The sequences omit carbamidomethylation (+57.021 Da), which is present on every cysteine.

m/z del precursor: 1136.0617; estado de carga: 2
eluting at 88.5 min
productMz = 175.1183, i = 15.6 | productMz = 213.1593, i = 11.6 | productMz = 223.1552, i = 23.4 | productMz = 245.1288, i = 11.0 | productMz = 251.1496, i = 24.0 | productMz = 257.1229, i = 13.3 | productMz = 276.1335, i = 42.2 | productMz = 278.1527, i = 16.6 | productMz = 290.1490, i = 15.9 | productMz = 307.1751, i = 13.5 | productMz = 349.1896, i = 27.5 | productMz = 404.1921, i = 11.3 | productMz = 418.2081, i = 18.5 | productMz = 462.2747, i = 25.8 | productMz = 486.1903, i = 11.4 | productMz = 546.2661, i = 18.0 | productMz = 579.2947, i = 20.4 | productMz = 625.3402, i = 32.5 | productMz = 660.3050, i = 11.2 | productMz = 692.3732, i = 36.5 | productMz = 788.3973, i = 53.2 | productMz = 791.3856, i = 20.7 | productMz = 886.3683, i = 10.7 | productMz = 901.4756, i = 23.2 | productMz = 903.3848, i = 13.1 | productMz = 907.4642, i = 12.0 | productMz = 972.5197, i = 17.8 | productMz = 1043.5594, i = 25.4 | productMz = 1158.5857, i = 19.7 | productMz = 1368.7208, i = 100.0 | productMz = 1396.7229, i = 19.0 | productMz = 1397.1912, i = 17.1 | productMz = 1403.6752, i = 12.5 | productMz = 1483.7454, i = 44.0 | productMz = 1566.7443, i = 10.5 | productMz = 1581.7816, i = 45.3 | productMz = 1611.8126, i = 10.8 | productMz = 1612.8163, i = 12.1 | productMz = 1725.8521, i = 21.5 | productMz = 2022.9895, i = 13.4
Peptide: AAFQQNQDPLDAAIYYLAMK [0.99]
Modifications: none
Formula: C103H155N25O31S
Monoisotopic mass: 2270.1042 Da
Explained intensity: 61%
Precursor neutral mass: 2270.109 Da
Annotation:
productMz = 175.1183, i = 15.6, ann = ? | productMz = 213.1593, i = 11.6, ann = ? | productMz = 223.1552, i = 23.4, ann = ? | productMz = 245.1288, i = 11.0, ann = ? | productMz = 251.1496, i = 24.0, ann = ? | productMz = 257.1229, i = 13.3, ann = internal QQ | productMz = 276.1335, i = 42.2, ann = internal FQ | productMz = 278.1527, i = 16.6, ann = y2 | productMz = 290.1490, i = 15.9, ann = b3 | productMz = 307.1751, i = 13.5, ann = ? | productMz = 349.1896, i = 27.5, ann = y3 | productMz = 404.1921, i = 11.3, ann = internal FQQ | productMz = 418.2081, i = 18.5, ann = b4 | productMz = 462.2747, i = 25.8, ann = y4 | productMz = 486.1903, i = 11.4, ann = internal QNQD | productMz = 546.2661, i = 18.0, ann = b5 | productMz = 579.2947, i = 20.4, ann = ? | productMz = 625.3402, i = 32.5, ann = y5 | productMz = 660.3050, i = 11.2, ann = b6 | productMz = 692.3732, i = 36.5, ann = ? | productMz = 788.3973, i = 53.2, ann = y6 | productMz = 791.3856, i = 20.7, ann = ? | productMz = 886.3683, i = 10.7, ann = b8-NH3 | productMz = 901.4756, i = 23.2, ann = y7 | productMz = 903.3848, i = 13.1, ann = b8 | productMz = 907.4642, i = 12.0, ann = ? | productMz = 972.5197, i = 17.8, ann = y8 | productMz = 1043.5594, i = 25.4, ann = y9 | productMz = 1158.5857, i = 19.7, ann = y10 | productMz = 1368.7208, i = 100.0, ann = y12 | productMz = 1396.7229, i = 19.0, ann = ? | productMz = 1397.1912, i = 17.1, ann = ? | productMz = 1403.6752, i = 12.5, ann = ? | productMz = 1483.7454, i = 44.0, ann = ? | productMz = 1566.7443, i = 10.5, ann = ? | productMz = 1581.7816, i = 45.3, ann = ? | productMz = 1611.8126, i = 10.8, ann = y14 | productMz = 1612.8163, i = 12.1, ann = y14+i | productMz = 1725.8521, i = 21.5, ann = y15 | productMz = 2022.9895, i = 13.4, ann = ?

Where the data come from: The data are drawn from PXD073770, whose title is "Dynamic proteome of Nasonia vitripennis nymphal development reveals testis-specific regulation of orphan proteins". Material from Nasonia vitripennis was analysed. Protease for the digest: trypsin. Recorded on Q Exactive HF.